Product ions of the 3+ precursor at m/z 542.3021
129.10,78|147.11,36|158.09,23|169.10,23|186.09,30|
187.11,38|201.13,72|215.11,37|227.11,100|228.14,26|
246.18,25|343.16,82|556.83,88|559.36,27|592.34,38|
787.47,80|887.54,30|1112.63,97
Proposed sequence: VDINAPEVEVQGKVK
Confidence in the match: 99%
Mods: none
Formula: C71H121N19O24
Calculated monoisotopic mass: 1623.8832 Da
Intensity explained: 89%
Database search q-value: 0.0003
Organism: Mus musculus
Observed mass: 1623.884 Da
Order taken from the database: V1-D2, I3-N4, P6-V8, E9-V10, Q11-K13
Peak assignments:
147.11 → y1
246.18 → y2
559.36 → y5
787.47 → y7
1112.63 → y10
556.83 → y10++
592.34 → y11++
215.11 → b2
129.10 → y1-H2O
187.11 → a2
158.09 → int(NA-CO)
169.10 → int(AP)
186.09 → int(NA)
227.11 → int(PE)
228.14 → int(IN)
343.16 → int(DIN)

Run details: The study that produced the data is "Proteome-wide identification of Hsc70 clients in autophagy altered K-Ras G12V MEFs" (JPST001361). Source organism: Mus musculus. The sample: strain: mouse embryonic fibroblasts, K-Ras G12V; material: cells; extract: Hsc70 co-immunoprecipitation. Peptides were generated by digestion with trypsin. The instrument used was Q Exactive.